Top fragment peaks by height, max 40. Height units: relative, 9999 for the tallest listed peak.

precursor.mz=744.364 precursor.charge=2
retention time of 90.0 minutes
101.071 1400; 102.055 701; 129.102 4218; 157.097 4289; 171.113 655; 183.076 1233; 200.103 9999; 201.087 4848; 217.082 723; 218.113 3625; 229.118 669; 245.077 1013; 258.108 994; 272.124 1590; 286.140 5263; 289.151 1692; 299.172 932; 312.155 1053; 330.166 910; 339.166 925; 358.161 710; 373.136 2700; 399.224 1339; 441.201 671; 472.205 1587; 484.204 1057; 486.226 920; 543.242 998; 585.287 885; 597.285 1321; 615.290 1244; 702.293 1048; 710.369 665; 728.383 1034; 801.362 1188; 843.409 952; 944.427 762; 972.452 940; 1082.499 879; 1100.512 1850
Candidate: GVELSELDEQVAQA
Certainty: very high
Mods: none
Calculated monoisotopic mass: 1486.7151 Da
Backbone bonds with an ion: 9 of 13
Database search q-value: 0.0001
Protein match: Small ribosomal subunit protein eS7z (RPS7A, Q9C514)
Position in protein: 13-26
Taxon: Arabidopsis thaliana
Precursor neutral mass: 1486.713 Da
Termini: one end was not made by the enzyme
Order not fixed by the main ion series: G1-V2, S5-L7, Q13-A14
Fragment ions: immonium Q (101.071); immonium E (102.055); a2 (129.102); b2 (157.097); VA internal (171.113); y2-H2O (200.103); y2-NH3 (201.087); SE internal (217.082); y2 (218.113); VE internal (229.118); DE internal (245.077); EQ internal (258.108); y3-NH3 (272.124); b3 (286.140); y3 (289.151); QVA internal (299.172); ELS-H2O internal (312.155); ELS internal (330.166); ELD internal (358.161); DEQ internal (373.136); b4 (399.224); DEQV internal (472.205); b6-H2O (597.285); b7-H2O (710.369); b7 (728.383); b8 (843.409); b9 (972.452); b10-H2O (1082.499); b10 (1100.512)

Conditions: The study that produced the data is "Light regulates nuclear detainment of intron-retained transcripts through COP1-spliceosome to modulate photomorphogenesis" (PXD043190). The sample comes from Arabidopsis thaliana. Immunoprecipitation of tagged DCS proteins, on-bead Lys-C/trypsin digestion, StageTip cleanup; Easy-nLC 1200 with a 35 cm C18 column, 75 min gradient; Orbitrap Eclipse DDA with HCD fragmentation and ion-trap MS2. Recorded for this sample: genotype: DCS1 overexpression (YFP tag); treatment: immunoprecipitation bait DCS1 (YFP tag). Digestion enzyme: trypsin. Fragmentation: HCD.